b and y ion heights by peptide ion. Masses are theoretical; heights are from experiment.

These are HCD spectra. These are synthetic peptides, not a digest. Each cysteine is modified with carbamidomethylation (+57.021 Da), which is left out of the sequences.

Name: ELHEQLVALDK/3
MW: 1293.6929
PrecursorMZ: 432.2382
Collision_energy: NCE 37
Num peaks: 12
147.113 44 y1
223.634 1 y4^2+
243.134 1 b2
262.140 100 y2
375.224 32 y3
380.193 25 b3
446.261 68 y4
509.235 23 b4
545.329 19 y5
637.294 26 b5
658.413 1 y6
750.378 8 b6

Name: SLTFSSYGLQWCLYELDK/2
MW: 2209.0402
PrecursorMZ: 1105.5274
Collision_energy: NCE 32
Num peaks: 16
147.113 14 y1
201.123 67 b2
262.140 29 y2
302.171 47 b3
375.224 38 y3
504.266 48 y4
667.330 54 y5
780.414 42 y6
940.444 54 y7
1126.524 91 y8
1254.582 46 y9
1367.666 25 y10
1424.688 100 y11
1587.751 33 y12
1674.783 12 y13
1761.815 10 y14

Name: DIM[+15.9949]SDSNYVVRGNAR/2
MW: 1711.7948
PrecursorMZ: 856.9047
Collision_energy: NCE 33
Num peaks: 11
175.119 15 y1
229.118 12 b2
246.156 3 y2
376.154 6 b3
417.220 11 y4
524.786 3 y9^2+
568.302 100 y10^2+
573.322 3 y5
625.815 9 y11^2+
669.331 6 y12^2+
799.391 15 y14^2+

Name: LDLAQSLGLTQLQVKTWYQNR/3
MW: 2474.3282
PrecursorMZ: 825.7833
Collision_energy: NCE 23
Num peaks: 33
175.119 1 y1
229.118 14 b2
289.162 1 y2
342.202 28 b3
413.239 16 b4
417.220 2 y3
498.257 3 y7^2+
541.298 13 b5
547.791 1 y8^2+
580.284 4 y4
611.820 2 y9^2+
628.330 7 b6
668.362 4 y10^2+
732.391 5 y11^2+
741.414 8 b7
766.363 3 y5
782.915 22 y12^2+
798.436 3 b8
839.457 12 y13^2+
867.411 5 y6
867.968 100 y14^2+
911.520 2 b9
924.510 37 y15^2+
968.026 84 y16^2+
995.506 4 y7
1012.567 1 b10
1032.055 59 y17^2+
1067.574 40 y18^2+
1094.574 2 y8
1124.116 10 y19^2+
1140.626 1 b11
1181.629 4 y20^2+
1222.633 2 y9

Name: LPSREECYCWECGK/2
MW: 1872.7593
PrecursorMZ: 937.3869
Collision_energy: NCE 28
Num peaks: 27
147.113 10 y1
204.134 36 y2
364.165 100 y3
454.277 8 b4
493.208 45 y4
583.320 5 b5
598.247 11 b9^2+
679.287 35 y5
691.287 6 b10^2+
712.362 28 b6
755.808 20 b11^2+
788.802 6 y11^2+
832.319 18 y12^2+
835.823 6 b12^2+
839.317 28 y6
864.334 6 b13^2+
880.845 43 y13^2+
1002.381 11 y7
1035.456 29 b8
1162.411 15 y8
1195.487 34 b9
1291.454 6 y9
1381.566 35 b10
1420.497 7 y10
1510.609 81 b11
1670.640 15 b12
1727.661 9 b13

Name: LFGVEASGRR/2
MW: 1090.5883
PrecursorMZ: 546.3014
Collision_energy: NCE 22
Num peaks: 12
175.119 1 y1
261.160 1 b2
273.659 1 y5^2+
318.181 1 b3
416.225 1 y8^2+
475.274 1 y4
489.759 1 y9^2+
546.311 100 y5
617.329 1 b6
675.353 1 y6
831.443 1 y8
917.484 1 b9

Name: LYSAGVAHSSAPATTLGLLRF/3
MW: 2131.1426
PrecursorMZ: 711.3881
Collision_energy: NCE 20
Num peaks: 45
166.086 4 y1
277.155 35 b2
322.187 6 y2
359.734 2 y6^2+
364.187 8 b3
410.258 4 y7^2+
435.224 1 b4
435.271 10 y3
460.782 4 y8^2+
487.241 1 b10^2+
492.245 1 b5
522.759 8 b11^2+
544.827 55 y10^2+
548.355 12 y4
571.285 4 b12^2+
580.345 3 y11^2+
591.314 2 b6
605.377 100 y5
606.804 12 b13^2+
657.328 13 b14^2+
662.351 1 b7
707.852 16 b15^2+
718.461 31 y6
735.907 2 y14^2+
764.394 10 b16^2+
771.425 5 y15^2+
792.904 9 b17^2+
799.410 1 b8
819.509 17 y7
820.960 2 y16^2+
849.470 20 y17^2+
884.989 11 y18^2+
905.989 2 b19^2+
920.556 15 y8
928.505 98 y19^2+
973.474 2 b10
984.039 7 b20^2+
991.594 5 y9
1010.037 9 y20^2+
1044.511 30 b11
1088.646 11 y10
1212.601 4 b13
1313.648 2 b14
1333.747 1 y13
1414.696 1 b15

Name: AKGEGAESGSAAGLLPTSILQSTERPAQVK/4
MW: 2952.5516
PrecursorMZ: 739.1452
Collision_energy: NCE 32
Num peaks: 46
147.113 4 y1
200.139 2 b2
246.181 3 y2
257.161 1 b3
374.240 1 y3
386.203 1 b4
443.225 3 b5
473.217 2 b11^2+
508.280 1 y9^2+
508.736 1 b12^2+
514.262 3 b6
537.247 4 b13^2+
542.330 4 y5
552.309 15 y15^3+
572.309 3 y10^2+
590.004 2 y16^3+
593.789 4 b14^2+
628.852 6 y11^2+
643.305 3 b7
650.331 1 b15^2+
685.394 4 y12^2+
698.431 3 y6
728.910 15 y13^2+
730.337 2 b8
779.433 13 y14^2+
787.358 2 b9
827.473 3 y7
827.960 100 y15^2+
874.390 3 b10
884.502 12 y16^2+
941.044 2 y17^2+
945.427 5 b11
969.555 7 y18^2+
1005.073 2 y19^2+
1013.526 1 b22^2+
1015.553 9 y9
1073.486 15 b13
1128.571 1 b24^2+
1143.612 9 y10
1186.570 12 b14
1256.696 8 y11
1299.654 4 b15
1369.780 1 y12
1456.812 1 y13
1557.859 1 y14
1654.912 1 y15

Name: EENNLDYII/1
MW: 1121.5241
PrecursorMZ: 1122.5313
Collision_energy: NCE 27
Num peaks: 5
487.178 29 b4
600.262 78 b5
715.289 61 b6
878.353 100 b7
991.437 60 b8